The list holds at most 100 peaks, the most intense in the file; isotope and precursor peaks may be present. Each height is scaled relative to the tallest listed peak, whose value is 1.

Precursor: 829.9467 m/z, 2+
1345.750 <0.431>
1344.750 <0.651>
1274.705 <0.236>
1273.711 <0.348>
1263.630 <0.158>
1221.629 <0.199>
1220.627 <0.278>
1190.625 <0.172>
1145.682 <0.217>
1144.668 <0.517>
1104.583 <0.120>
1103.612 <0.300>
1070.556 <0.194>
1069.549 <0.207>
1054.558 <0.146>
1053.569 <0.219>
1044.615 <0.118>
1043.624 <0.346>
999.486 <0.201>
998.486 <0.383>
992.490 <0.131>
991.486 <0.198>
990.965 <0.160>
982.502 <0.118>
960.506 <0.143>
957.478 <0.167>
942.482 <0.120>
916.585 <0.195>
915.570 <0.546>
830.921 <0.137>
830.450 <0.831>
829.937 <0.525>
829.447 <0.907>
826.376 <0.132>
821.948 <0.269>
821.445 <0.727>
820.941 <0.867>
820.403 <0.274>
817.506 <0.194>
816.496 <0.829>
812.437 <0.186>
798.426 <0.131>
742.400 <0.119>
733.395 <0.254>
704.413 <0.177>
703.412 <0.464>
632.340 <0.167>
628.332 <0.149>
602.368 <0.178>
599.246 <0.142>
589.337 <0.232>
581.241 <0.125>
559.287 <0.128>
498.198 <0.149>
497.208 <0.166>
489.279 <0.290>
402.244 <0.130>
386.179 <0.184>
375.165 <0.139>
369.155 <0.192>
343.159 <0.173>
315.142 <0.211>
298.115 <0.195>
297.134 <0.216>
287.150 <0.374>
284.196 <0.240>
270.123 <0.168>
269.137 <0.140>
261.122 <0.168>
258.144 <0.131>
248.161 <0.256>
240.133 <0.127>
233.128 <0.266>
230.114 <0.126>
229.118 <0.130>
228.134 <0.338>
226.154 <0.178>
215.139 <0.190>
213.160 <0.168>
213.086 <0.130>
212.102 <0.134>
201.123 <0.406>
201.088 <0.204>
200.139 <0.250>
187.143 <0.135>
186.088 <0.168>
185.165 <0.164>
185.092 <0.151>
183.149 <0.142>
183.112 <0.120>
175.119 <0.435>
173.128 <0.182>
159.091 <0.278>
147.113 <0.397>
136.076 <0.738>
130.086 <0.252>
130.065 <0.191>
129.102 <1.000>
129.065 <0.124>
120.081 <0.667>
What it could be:
1. QWAETQVLTLSGVAR: confident, 99%
Molecular formula: C73H119N21O23
Error: +0.0 ppm
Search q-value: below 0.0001
Ion assignments: 820.941 precursor-H2O 2+, 816.496 y8, 821.445 precursor-H2O 2+ M+1, 1344.750 y13, 915.570 y9, 1144.668 y11, 703.412 y7, 175.119 y1, 1345.750 y13 M+1, 287.150 a2, 1273.711 y12, 1043.624 y10, 228.134 internal-GVA, 489.279 y5, 159.091 immonium W, 821.948 precursor-H2O 2+ M+2, 1274.705 y12 M+1, 1145.682 y11 M+1, 297.134 b2-H2O, 315.142 b2, 298.115 b2-NH3, 817.506 y8 M+1, 369.155 b3-NH3, 386.179 b3, 602.368 y6, 704.413 y7 M+1, 497.208 b4-H2O, 498.198 b4-NH3, 599.246 b5-NH3, 826.376 b7-NH3, 258.144 internal-LSG, 402.244 y4, 240.133 internal-LSG-H2O

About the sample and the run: The analysed material came from Nasonia vitripennis. Proteolysis was carried out with trypsin. Mass spectrometer: Q Exactive HF.